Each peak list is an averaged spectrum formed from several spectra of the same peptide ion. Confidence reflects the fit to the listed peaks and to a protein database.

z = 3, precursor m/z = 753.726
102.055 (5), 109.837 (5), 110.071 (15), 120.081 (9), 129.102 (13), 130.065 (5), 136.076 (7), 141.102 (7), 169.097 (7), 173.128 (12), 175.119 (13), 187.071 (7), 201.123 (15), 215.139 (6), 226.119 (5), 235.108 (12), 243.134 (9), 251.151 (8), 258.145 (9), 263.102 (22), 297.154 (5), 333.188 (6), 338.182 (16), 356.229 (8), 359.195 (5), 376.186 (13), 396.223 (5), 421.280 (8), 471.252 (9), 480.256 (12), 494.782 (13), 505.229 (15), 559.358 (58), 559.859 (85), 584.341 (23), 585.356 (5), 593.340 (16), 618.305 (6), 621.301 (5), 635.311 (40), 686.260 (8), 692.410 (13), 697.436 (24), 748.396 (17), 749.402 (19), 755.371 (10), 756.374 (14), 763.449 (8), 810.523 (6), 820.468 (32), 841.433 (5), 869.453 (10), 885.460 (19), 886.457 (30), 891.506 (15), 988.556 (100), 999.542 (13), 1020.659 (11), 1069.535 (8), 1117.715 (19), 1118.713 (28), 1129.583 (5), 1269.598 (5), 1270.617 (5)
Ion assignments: 175.12 = y1+; 333.19 = y3+; 480.26 = y4+; 593.34 = y5+; 692.41 = y6+; 763.45 = y7+; 820.47 = y8+; 891.51 = y9+; 988.56 = y10+; 494.78 = y10++; 471.25 = b5+; 584.34 = b6+; 1069.54 = b11+; 396.22 = b4-H2O+; 201.12 = a2+; 226.12 = PAG internal; 297.15 = PAGA internal; 356.23 = KGGL internal; 102.06 = E immonium; 120.08 = F immonium
Assignment: LDKGGLPGCVEVCPAGAVIFGTR
Estimated probability: 99%
Calculated monoisotopic mass: 2258.1551 Da | Share of listed intensity explained: 33% | Protein match: Hydrogenase-2 operon protein HybA (hybA, P0AAJ8) | Taxon: Escherichia coli

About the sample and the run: Organism: Escherichia coli. Which fragmentation method? HCD.